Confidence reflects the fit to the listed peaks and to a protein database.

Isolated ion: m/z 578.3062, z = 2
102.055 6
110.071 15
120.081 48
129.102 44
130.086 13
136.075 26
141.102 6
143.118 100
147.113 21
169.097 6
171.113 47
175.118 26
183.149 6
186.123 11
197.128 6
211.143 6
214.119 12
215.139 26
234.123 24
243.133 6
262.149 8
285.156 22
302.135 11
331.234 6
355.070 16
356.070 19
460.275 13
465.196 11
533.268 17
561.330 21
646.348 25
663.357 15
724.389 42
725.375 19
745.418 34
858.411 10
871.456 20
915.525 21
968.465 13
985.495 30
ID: AVNFYTEAIK - 99%
Molecular formula: C54H82N12O16; Monoisotopic mass: 1154.5972 Da; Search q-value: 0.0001; Precursor neutral mass: 1154.598 Da
Annotated peaks: imm. E at 102.055 | imm. F at 120.081 | y1-H2O+ at 129.102 | y1-NH3+ at 130.086 | imm. Y at 136.075 | a2+ at 143.118 | y1+ at 147.113 | b2+ at 171.113 | internal VN-CO at 186.123 | internal VN at 214.119 | b3+ at 285.156 | internal TEA at 302.135 | y3+ at 331.234 | y4+ at 460.275 | internal YTEA at 465.196 | y5+ at 561.330 | y6+ at 724.389 | y7+ at 871.456 | y8-NH3+ at 968.465 | y8+ at 985.495

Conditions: Digestion was done with trypsin. Note that the instrument was Q Exactive.